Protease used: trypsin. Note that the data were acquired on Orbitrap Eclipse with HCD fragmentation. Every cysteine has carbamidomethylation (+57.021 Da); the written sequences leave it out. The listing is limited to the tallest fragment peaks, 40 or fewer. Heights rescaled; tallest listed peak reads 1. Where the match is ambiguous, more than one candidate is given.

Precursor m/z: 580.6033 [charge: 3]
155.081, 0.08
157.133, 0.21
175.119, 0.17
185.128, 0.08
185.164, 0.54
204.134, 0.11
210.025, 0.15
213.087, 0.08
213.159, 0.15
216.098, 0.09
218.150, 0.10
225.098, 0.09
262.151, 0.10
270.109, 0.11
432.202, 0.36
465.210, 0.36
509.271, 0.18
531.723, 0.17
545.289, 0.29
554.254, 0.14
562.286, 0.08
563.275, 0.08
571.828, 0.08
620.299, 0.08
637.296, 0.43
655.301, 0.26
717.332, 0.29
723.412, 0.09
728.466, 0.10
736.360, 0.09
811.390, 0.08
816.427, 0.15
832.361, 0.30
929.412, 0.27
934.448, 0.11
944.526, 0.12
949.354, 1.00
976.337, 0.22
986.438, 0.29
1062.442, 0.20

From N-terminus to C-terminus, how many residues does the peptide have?
It has 16 residues.

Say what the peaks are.
175.12 = y1; 432.20 = y3; 545.29 = y4; 717.33 = y6; 832.36 = y7; 929.41 = y8; 465.21 = y8(2+); 986.44 = y9; 225.10 = b2; 554.25 = b5; 655.30 = b6; 811.39 = b8; 637.30 = b6-18; 736.36 = b7-18; 155.08 = internal-GP; 213.09 = internal-PD; 270.11 = internal-GPD

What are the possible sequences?
HSTEVTVGPDGDLPCR, probability 99%

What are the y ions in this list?
y1, y3, y4, y6, y7, y8 and y9.

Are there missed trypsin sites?
None present.

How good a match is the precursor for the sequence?
Using the theoretical m/z of 580.6054, one obtains an error of -3.7 ppm.